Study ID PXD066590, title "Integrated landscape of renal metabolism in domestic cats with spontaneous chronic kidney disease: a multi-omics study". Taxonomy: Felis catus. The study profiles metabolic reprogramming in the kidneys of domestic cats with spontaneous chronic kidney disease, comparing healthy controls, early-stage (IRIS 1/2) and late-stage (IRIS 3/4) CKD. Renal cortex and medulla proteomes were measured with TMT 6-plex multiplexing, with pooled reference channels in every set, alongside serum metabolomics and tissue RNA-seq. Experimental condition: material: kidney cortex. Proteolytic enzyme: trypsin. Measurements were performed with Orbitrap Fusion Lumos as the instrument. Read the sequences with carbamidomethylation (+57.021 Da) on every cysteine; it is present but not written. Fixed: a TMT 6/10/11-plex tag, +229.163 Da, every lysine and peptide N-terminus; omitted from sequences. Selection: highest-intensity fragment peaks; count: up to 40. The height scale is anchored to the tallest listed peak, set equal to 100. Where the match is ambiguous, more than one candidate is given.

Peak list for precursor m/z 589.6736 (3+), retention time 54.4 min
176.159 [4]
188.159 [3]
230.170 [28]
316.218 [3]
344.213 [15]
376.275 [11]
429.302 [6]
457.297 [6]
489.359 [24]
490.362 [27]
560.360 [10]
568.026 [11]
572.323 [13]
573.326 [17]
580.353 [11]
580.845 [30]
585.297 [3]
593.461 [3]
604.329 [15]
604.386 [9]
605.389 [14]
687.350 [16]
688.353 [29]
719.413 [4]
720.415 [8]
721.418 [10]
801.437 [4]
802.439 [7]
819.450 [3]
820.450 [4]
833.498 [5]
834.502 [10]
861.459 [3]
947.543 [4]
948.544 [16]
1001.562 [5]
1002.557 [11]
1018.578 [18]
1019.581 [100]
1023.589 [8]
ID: IRYESLTDPSK [toss-up]
Precursor neutral mass: 1765.999 Da
Ion assignments: {"230.170": "tag ion", "376.275": "y1", "560.360": "y3", "604.329": "b8^2", "861.459": "b5-NH3"}